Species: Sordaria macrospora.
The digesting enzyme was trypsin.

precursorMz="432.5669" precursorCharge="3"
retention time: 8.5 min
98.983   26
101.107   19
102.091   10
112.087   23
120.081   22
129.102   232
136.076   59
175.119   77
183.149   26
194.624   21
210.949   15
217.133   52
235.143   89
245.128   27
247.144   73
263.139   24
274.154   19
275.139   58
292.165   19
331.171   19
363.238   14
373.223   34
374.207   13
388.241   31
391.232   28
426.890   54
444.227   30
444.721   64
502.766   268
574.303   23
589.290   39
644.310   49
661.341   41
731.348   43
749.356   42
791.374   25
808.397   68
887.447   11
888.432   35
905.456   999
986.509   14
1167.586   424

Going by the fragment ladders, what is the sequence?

The neutral mass of the precursor (m/z 432.5669, 3+) is 1294.679 Da.

Start at 19.018 (water plus a proton) and follow the y series from the C-terminus:
y1 175.119: +156.101 = R
y3 388.241: +213.122 = a gap that fits G + R, or N + V (order open)
y ion 574.303: +186.062 = a gap that fits W, or A + D, or E + G (order open)
y ion 661.341: +87.038 = S
y ion 808.397: +147.056 = F
y ion 905.456: +97.059 = P
y ion 1167.586: +262.130 = a gap that fits V + Y (order open)
Remainder from the last y ion to MH+: 128.10 = K

b series | from N-terminus | start H+ (1.007):
b2 292.165: +291.158 = a gap that fits K + Y (order open)
b3 391.232: +99.067 = V

Joining the ladders at b 292.165 and y 1167.586: 163.06 = Y

So far the sequence reads KYVPFS{186.062}{213.122}R, with masses in place of the unread parts.

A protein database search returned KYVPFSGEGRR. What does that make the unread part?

GE accounts for the 186.062 gap (calc. 186.064).
GR accounts for the 213.122 gap (calc. 213.123).
Its calculated mass is 1294.678 Da, and the precursor gives 1294.679.

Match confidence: very strong
Assignments: 905.46 y8 | 1167.59 y10 | 502.77 y9++ | 235.14 int(YV-CO) | 175.12 y1 | 808.40 y7 | 444.72 y8-NH3++ | 136.08 Imm-Y | 275.14 b2-NH3 | 426.89 precursor-NH3+++ | 217.13 int(PF-CO) | 644.31 y6-NH3 | 661.34 y6 | 888.43 y8-NH3 | 373.22 b3-H2O | 388.24 y3 | 444.23 y8-H2O++ | 391.23 b3 | 245.13 int(PF) | 791.37 y7-NH3 | 263.14 int(YV) | 574.30 y5 | 112.09 Imm-R-NH3 | 120.08 Imm-F | 194.62 y3++ | 274.15 b2-H2O | 292.17 b2 | 331.17 y6++ | 101.11 a1 | 363.24 a3 | 986.51 y9-H2O | 374.21 b3-NH3 | 887.45 y8-H2O